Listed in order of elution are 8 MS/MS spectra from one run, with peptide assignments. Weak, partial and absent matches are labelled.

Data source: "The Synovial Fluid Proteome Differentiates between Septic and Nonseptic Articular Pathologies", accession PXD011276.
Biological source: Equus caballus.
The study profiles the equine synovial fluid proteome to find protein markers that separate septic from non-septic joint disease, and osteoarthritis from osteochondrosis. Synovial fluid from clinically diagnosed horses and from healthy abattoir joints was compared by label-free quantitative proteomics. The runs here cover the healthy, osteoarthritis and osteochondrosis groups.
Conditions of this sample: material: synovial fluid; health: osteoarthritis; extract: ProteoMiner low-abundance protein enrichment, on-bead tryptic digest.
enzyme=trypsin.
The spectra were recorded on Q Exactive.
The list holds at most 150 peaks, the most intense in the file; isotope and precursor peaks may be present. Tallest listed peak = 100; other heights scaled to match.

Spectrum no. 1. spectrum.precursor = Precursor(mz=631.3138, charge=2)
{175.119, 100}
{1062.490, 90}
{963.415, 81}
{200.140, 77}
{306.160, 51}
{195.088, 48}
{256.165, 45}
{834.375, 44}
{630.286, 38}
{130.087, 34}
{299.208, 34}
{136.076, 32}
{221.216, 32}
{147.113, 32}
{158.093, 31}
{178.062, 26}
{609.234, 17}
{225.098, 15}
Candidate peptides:
1. AKVEEQAAQ(+0.98)MR, likely
2. AKVEEQ(+0.98)AAQMR, long shot
Positional isomers that this scan does not fully resolve.
Protein's organism: Equus caballus
Marked peaks under the best match: 175.119: y1; 1062.490: y9; 963.415: y8; 200.140: b2; 306.160: y2; 834.375: y7; 299.208: b3; 158.093: y1-NH3

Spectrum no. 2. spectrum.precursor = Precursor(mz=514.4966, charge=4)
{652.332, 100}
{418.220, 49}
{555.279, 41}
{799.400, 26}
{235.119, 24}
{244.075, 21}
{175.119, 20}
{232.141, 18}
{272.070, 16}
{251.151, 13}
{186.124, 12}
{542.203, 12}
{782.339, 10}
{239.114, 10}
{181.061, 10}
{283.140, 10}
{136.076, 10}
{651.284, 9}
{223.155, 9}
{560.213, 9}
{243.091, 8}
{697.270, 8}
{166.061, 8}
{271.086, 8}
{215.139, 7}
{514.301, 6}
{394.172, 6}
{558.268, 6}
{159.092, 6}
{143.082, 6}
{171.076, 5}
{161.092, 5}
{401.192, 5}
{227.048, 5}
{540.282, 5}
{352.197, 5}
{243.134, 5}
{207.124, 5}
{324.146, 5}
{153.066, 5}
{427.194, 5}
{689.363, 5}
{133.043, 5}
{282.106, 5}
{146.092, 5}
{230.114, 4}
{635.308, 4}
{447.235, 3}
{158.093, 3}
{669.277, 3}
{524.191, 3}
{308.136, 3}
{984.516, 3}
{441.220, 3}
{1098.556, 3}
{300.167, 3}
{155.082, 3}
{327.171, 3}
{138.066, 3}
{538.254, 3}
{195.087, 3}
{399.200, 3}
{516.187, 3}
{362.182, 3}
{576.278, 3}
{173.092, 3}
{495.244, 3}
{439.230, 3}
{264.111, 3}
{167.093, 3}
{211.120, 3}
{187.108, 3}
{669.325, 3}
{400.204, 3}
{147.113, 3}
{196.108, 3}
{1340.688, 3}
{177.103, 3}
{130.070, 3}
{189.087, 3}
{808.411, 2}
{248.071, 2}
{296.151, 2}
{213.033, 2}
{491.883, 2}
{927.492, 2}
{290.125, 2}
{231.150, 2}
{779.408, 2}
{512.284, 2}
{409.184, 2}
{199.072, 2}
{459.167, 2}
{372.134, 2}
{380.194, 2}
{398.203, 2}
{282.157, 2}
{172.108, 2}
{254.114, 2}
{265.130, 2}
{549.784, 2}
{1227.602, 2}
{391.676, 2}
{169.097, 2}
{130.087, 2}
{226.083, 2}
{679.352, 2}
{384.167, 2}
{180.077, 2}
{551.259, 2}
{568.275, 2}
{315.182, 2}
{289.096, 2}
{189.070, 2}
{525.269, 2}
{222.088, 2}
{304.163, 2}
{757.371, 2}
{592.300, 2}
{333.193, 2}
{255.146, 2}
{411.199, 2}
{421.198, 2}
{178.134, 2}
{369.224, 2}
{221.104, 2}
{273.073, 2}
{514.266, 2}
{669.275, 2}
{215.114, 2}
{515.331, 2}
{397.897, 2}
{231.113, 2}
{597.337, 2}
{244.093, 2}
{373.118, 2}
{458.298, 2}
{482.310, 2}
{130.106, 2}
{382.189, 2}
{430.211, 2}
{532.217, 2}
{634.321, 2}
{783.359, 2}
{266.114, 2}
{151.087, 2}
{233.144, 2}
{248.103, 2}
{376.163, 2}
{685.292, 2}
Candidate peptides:
1. QC(+57.02)TSTHLENGKFPHWGR, likely
Marked peaks: 652.332: y5; 418.220: y3; 555.279: y4; 799.400: y6; 235.119: internal PH; 175.119: y1; 232.141: y2; 272.070: b2-NH3; 251.151: internal HL; 186.124: internal GK; 239.114: internal TH; 223.155: internal HL-CO; 560.213: b5-H2O; 697.270: b6-H2O; 271.086: b2-H2O; 215.139: internal LE-CO; 159.092: imm W; 171.076: internal TS-H2O; 161.092: internal TS-CO; 401.192: y3-NH3; 352.197: internal THL; 243.134: internal LE; 207.124: internal PH-CO; 324.146: internal HW; 427.194: internal TSTH; 133.043: imm C(cam); 635.308: y5-NH3; 447.235: internal NGKF; 158.093: y1-NH3; 984.516: y8; 1098.556: y9; 300.167: internal NGK; 538.254: y4-NH3; 362.182: internal HLE-H2O; 439.230: internal STHL; 211.120: internal TH-CO; 1340.688: y11; 189.087: internal TS; 296.151: internal HW-CO; 927.492: y7; 459.167: b4-H2O; 372.134: b3-H2O; 380.194: internal HLE; 549.784: y9²⁺; 1227.602: y10; 226.083: internal EN-H2O; 289.096: b2; 333.193: internal GKF; 421.198: internal PHW; 221.104: internal TH-H2O; 273.073: b2-NH3 M+1; 215.114: y2-NH3; 244.093: internal EN; 373.118: b3-NH3; 382.189: internal FPH; 233.144: y2 M+1

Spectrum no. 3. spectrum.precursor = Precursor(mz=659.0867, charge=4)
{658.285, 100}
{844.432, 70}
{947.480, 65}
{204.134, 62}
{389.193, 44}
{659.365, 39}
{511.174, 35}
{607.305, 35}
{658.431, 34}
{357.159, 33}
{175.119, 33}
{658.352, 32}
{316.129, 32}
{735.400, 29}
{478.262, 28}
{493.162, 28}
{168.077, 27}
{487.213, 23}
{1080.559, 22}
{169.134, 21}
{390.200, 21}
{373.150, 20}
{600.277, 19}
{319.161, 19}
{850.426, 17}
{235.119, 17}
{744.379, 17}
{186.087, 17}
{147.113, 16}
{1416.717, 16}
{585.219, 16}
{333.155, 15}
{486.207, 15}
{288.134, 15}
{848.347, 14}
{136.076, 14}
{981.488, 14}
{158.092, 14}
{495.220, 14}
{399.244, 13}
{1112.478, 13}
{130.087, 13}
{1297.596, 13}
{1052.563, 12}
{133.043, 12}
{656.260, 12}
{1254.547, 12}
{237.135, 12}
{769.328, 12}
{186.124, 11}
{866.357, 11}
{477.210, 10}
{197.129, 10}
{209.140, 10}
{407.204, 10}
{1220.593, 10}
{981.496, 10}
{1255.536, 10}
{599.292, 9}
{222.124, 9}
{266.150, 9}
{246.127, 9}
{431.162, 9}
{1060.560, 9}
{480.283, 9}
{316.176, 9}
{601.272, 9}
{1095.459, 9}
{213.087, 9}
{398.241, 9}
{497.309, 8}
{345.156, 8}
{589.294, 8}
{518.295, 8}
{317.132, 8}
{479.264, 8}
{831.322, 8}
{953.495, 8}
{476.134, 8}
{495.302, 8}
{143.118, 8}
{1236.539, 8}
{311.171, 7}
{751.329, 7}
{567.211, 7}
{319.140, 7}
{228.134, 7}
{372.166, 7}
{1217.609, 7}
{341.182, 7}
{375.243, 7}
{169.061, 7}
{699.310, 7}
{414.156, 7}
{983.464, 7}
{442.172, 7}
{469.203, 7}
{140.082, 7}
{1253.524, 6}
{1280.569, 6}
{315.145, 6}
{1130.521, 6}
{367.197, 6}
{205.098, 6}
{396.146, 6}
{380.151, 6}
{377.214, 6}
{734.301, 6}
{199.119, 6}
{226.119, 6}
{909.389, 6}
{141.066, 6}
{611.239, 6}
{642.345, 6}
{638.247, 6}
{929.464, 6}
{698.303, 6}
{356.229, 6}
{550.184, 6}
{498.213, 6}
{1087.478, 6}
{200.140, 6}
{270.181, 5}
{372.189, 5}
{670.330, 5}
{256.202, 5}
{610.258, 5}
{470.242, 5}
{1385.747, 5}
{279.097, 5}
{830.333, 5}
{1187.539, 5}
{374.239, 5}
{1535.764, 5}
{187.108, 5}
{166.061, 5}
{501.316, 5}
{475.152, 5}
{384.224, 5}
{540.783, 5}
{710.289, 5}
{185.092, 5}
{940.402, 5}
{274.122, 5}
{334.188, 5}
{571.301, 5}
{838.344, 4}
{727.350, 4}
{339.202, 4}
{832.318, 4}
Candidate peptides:
1. (+57.02)-RPIAFSDHVHPVC(+57.02)LPDKETTTR, likely
Marked peaks: 844.432: b7; 947.480: y8; 607.305: y5; 357.159: internal PVC(+57.02); 175.119: y1; 735.400: y6; 478.262: y4; 1080.559: b9; 850.426: y7; 1416.717: y12; 981.488: b8; 158.092: y1-NH3; 1052.563: a9; 133.043: imm C(cam); 1220.593: y10; 1060.560: y9; 589.294: y5-H2O; 479.264: y4 M+1; 953.495: a8; 495.302: b4; 1217.609: b10; 341.182: internal PDK; 377.214: y3; 929.464: y8-H2O; 470.242: internal PVC(+57.02)L; 1535.764: y13-H2O; 540.783: b9²⁺; 334.188: internal VHP

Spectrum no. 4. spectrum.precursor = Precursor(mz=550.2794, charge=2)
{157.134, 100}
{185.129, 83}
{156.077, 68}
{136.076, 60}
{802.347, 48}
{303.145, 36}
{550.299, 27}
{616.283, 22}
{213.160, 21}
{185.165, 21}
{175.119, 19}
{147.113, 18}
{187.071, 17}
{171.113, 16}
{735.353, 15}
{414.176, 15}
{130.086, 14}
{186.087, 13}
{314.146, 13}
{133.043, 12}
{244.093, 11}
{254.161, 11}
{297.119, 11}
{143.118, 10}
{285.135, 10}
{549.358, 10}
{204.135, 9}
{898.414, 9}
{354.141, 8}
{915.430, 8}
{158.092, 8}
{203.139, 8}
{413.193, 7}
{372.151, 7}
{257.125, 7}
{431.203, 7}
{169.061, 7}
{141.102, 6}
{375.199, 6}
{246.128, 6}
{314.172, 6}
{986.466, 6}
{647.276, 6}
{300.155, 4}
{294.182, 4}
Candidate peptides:
1. IAIGEGQQFH, near certain
Explained intensity: 63%; Protein's organism: Equus caballus
Marked peaks: 157.134: a2; 185.129: b2; 156.077: y1; 802.347: y7; 303.145: y2; 616.283: y5; 187.071: internal GE; 171.113: internal IG; 414.176: y3-NH3; 186.087: internal GQ; 314.146: internal GQQ; 244.093: internal GEG; 143.118: internal IG-CO; 285.135: y2-H2O; 915.430: y8; 158.092: internal GQ-CO; 413.193: y3-H2O; 372.151: internal GEGQ; 257.125: internal QQ; 431.203: y3; 169.061: internal GE-H2O; 986.466: y9; 300.155: internal IGE

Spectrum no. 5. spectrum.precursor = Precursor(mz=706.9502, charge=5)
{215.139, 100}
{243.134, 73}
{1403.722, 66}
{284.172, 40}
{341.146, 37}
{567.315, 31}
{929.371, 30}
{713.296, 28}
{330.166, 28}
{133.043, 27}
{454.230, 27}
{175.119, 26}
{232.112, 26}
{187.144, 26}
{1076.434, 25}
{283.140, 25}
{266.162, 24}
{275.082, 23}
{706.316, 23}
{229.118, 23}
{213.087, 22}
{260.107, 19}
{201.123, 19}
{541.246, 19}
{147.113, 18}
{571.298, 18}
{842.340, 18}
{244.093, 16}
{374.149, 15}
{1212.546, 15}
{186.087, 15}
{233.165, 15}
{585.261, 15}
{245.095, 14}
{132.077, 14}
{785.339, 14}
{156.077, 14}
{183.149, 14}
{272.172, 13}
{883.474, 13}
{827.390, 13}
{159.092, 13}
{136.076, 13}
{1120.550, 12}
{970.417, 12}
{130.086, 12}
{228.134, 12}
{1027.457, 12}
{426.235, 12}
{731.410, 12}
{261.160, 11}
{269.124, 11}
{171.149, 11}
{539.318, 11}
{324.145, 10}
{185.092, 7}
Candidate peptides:
1. IESSSSHVAEGQTLDLNC(+57.02)VVPGQTHAQITWHK at M+1, very likely
Explained intensity: 42%; Protein's organism: Equus caballus
Marked peaks: 215.139: a2; 243.134: b2; 1403.722: y12; 284.172: y2; 330.166: b3; 133.043: imm C(cam); 283.140: internal PGQ; 266.162: y2-H2O; 147.113: y1; 571.298: y4; 374.149: internal NC(+57.02)V; 1212.546: b12; 883.474: y7; 827.390: b8; 159.092: imm W; 130.086: y1-NH3; 1027.457: b10

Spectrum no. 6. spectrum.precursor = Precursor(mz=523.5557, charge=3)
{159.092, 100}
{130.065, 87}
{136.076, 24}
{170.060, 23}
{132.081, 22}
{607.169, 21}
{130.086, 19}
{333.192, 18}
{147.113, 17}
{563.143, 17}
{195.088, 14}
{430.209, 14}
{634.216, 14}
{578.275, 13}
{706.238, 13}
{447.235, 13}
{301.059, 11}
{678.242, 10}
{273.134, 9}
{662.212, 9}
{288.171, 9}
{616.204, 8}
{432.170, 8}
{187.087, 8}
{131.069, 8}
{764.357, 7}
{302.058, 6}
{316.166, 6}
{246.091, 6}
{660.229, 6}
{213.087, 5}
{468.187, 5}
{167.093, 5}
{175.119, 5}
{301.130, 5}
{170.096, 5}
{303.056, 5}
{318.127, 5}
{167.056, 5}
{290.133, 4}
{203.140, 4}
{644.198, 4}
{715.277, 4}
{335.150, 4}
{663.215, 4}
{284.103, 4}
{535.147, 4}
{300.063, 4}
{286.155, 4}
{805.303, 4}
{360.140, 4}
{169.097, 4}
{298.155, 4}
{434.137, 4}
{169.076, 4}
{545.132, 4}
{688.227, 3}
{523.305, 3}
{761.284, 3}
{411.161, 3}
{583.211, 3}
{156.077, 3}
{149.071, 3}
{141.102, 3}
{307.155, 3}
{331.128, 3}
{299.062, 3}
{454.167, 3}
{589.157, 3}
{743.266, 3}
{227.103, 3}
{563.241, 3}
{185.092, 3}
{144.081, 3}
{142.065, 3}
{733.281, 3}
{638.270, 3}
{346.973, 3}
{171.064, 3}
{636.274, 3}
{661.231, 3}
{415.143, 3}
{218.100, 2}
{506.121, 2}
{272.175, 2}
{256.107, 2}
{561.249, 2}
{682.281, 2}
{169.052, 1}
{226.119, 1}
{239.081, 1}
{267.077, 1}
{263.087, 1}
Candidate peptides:
1. HGTDDGVVWMNWK with an aluminium ion in place of three protons (+23.958 Da) (unlocalised), very likely
Protein's organism: Equus caballus
Marked peaks: 159.092: imm W; 607.169: b6; 130.086: y1-NH3; 333.192: y2; 147.113: y1; 195.088: b2; 430.209: y3-NH3; 578.275: y4; 706.238: b7; 447.235: y3; 678.242: a7; 432.170: internal WMN; 764.357: y5; 316.166: y2-NH3; 167.093: a2; 805.303: b8; 688.227: b7-H2O; 411.161: b4; 589.157: b6-H2O; 561.249: y4-NH3

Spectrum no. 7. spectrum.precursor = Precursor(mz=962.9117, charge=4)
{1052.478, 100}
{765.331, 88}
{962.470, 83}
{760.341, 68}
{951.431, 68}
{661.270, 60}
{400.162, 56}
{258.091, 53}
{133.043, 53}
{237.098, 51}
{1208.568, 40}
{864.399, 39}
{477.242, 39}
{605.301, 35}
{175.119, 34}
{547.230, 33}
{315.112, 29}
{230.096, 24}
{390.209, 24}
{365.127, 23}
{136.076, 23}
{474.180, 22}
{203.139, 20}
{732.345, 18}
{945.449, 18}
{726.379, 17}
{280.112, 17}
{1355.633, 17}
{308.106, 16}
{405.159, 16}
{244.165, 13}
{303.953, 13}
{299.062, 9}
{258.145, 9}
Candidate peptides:
1. GPC(+57.02)PDGHFYLEHSASC(+57.02)LPC(+57.02)FC(+57.02)FGVTSVC(+57.02)QSSQR at M+1, very likely
Explained intensity: 61%; Protein's organism: Equus caballus
Marked peaks: 1052.478: y9; 765.331: y6; 951.431: y8; 258.091: internal PC(+57.02); 133.043: imm C(cam); 1208.568: y11; 864.399: y7; 477.242: y4; 605.301: y5; 175.119: y1; 315.112: b3; 230.096: internal PC(+57.02)-CO; 390.209: y3; 365.127: internal C(+57.02)FG; 136.076: imm Y; 280.112: internal C(+57.02)F-CO; 1355.633: y12; 308.106: internal C(+57.02)F; 405.159: internal PC(+57.02)F; 258.145: internal GVT

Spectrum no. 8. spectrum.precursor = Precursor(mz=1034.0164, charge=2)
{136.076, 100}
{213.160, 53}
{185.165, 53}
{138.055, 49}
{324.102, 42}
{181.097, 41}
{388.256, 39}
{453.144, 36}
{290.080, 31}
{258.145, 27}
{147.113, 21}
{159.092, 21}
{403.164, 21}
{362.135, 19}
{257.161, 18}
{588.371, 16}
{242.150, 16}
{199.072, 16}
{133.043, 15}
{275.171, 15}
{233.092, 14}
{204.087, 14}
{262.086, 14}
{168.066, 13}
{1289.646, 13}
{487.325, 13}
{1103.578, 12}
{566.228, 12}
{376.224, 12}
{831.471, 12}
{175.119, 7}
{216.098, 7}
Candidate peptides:
1. LVYC(+57.02)EIDATGNGWTVLQK, near certain
Explained intensity: 77%; Protein's organism: Equus caballus
Marked peaks: 136.076: imm Y; 213.160: b2; 185.165: a2; 324.102: internal YC(+57.02); 388.256: y3; 453.144: internal YC(+57.02)E; 290.080: internal C(+57.02)E; 258.145: y2-NH3; 147.113: y1; 159.092: imm W; 403.164: internal C(+57.02)EI; 257.161: y2-H2O; 588.371: y5; 242.150: internal LQ; 133.043: imm C(cam); 275.171: y2; 262.086: internal C(+57.02)E-CO; 1289.646: y12; 487.325: y4; 1103.578: y10; 566.228: internal YC(+57.02)EI; 376.224: b3; 831.471: y7